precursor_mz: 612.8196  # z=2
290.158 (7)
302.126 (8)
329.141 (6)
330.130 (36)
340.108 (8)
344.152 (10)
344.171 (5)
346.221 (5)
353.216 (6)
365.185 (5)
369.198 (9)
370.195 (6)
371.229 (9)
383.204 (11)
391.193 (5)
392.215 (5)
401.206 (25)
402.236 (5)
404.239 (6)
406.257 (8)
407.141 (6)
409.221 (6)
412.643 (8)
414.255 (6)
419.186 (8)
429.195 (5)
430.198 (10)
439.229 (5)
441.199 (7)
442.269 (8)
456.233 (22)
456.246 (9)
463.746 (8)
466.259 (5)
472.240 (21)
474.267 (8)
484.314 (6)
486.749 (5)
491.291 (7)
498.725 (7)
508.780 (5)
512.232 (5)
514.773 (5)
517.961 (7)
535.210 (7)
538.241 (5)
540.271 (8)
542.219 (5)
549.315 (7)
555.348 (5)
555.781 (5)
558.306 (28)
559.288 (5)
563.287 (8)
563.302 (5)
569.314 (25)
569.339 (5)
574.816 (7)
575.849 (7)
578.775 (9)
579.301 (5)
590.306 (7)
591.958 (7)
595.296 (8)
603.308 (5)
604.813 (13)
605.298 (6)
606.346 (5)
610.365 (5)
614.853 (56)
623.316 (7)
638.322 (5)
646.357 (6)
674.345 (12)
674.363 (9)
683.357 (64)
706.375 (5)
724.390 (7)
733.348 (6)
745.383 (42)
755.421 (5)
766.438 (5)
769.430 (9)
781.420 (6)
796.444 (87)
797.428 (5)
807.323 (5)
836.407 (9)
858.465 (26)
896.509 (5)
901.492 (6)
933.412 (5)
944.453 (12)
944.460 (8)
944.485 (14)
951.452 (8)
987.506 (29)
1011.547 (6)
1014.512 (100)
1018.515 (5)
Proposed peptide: VDDVLNISGHR (very strong)
Chemical formula: C51H85N17O18 | Theoretical neutral mass: 1223.6258 Da | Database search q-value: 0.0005 | From protein: Acetyl-coenzyme A synthetase (acsA, Q57B76) | Residues whose order the peaks leave open: G9-R11
Ion assignments:
330.13 → b3
369.20 → y3
401.21 → a4
429.20 → b4
456.23 → y4
563.29 → y10^2
569.31 → y5
638.32 → b6-18
683.36 → y6
796.44 → y7

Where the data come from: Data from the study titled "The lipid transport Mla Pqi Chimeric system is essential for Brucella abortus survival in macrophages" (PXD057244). The origin of the sample is Brucella abortus. Protease: trypsin. Acquired on timsTOF Pro.